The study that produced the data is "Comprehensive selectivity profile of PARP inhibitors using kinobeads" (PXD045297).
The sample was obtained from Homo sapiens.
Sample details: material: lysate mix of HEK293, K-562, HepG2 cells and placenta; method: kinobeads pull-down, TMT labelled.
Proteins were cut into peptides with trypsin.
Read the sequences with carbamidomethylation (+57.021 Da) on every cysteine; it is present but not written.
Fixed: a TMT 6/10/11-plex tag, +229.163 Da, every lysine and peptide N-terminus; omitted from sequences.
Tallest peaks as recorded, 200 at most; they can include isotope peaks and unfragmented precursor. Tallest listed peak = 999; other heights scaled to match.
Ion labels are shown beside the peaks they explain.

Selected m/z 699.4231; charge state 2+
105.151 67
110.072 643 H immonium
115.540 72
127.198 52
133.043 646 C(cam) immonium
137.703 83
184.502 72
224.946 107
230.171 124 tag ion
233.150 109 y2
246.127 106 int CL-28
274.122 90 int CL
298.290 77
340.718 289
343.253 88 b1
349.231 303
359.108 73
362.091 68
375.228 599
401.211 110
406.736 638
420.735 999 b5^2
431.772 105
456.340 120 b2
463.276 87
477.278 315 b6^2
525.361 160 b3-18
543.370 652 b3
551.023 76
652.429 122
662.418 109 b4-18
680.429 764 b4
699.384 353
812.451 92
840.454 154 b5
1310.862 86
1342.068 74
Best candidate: LLSHCLLVTL (prob. 99%)
Mods: only the fixed ones
Elemental formula: C61[13C]4H113N14[15N]O16S
Theoretical neutral mass: 1396.8315 Da
Order not shown by the fragments: L7-V8, T9-L10